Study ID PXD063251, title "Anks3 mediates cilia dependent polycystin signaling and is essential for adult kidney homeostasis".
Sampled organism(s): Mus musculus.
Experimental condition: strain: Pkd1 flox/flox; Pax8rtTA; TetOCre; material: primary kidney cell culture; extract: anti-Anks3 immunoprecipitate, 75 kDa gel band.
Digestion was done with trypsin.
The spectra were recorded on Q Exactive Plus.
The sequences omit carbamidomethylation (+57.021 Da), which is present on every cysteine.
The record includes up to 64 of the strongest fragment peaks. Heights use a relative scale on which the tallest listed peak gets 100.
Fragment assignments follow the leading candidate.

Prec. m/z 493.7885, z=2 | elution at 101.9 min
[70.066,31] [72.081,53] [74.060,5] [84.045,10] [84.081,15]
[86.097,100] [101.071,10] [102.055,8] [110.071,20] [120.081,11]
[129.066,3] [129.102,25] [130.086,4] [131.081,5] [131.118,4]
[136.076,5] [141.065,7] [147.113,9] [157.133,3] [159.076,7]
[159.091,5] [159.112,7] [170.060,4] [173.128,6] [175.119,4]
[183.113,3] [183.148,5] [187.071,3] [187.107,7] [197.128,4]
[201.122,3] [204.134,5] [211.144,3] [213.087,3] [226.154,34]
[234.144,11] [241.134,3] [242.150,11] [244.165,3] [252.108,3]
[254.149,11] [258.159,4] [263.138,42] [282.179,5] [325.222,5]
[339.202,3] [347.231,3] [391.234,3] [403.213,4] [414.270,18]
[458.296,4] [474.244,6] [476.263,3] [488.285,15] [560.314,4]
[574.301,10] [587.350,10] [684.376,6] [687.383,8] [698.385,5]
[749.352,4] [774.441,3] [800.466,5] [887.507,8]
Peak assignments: [(147.113, "y1"), (204.134, "y2"), (414.270, "y4"), (574.301, "y5"), (687.383, "y6"), (800.466, "y7"), (887.507, "y8"), (187.107, "b2"), (129.102, "y1-H2O"), (130.086, "y1-NH3"), (282.179, "b3-H2O"), (159.112, "a2"), (173.128, "internal SL-CO"), (183.113, "internal SL-H2O"), (183.148, "internal PL-CO"), (201.122, "internal SL"), (211.144, "internal PL"), (70.066, "imm(P)"), (72.081, "imm(V)"), (84.081, "imm(K-NH3)"), (86.097, "imm(L/I)")]
Candidates, best first:
1. VSLLCPLGK, 99%
Chemical formula: C44H79N11O12S; Precursor mass error: -0.6 ppm; Explained intensity: 51%; Backbone bonds with an ion: 7 of 8; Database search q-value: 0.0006; From protein: E3 SUMO-protein ligase PIAS1 (Pias1, O88907); Residues: 331-339; Organism: Mus musculus